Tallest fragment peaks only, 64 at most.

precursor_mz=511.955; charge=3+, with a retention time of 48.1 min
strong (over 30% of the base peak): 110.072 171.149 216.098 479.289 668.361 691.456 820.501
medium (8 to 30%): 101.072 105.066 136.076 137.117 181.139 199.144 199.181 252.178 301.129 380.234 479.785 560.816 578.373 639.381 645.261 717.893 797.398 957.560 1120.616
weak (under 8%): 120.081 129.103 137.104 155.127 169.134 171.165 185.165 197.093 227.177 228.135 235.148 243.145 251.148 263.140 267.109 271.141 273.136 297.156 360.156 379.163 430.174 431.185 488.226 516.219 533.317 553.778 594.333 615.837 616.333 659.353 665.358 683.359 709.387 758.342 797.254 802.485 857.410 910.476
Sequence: VVSQYHELVVQAR(+6)
Match probability: 0.99
Mods: a heavy SILAC label on R13 | Matched intensity: 73% | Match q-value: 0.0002 | Neutral mass: 1532.843 Da | Residues the ladder does not order: S3-Q4
Fragment ions: 181.139 [y1 +R(+6)]; 252.178 [y2 +A]; 380.234 [y3 +Q]; 578.373 [y5 +VV]; 691.456 [y6 +L]; 820.501 [y7 +E]; 957.560 [y8 +H]; 479.289 [y8^2]; 1120.616 [y9 +Y]; 560.816 [y9^2]; 668.361 [y11^2 +SQ]; 717.893 [y12^2 +V]; 199.144 [b2 +VV]; 235.148 [y2-17]; 802.485 [y7-18]; 615.837 [y10-18^2]; 616.333 [y10-17^2]; 659.353 [y11-18^2]; 709.387 [y12-17^2]; 171.149 [a2]; 216.098 [internal-SQ]; 228.135 [internal-VQ]; 267.109 [internal-HE]; 273.136 [internal-YH-28]; 301.129 [internal-YH]; 379.163 [internal-SQY]; 430.174 [internal-YHE]; 516.219 [internal-SQYH]; 101.072 [immonium Q]; 110.072 [immonium H]; 136.076 [immonium Y]

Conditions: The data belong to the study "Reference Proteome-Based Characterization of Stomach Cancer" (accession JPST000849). Source species: Homo sapiens. Experimental condition: strain: SNU-1; material: cells; health: stomach cancer; fraction: fraction 7. The protease here was trypsin. Peptides were fragmented with HCD and the spectra were recorded on Q Exactive.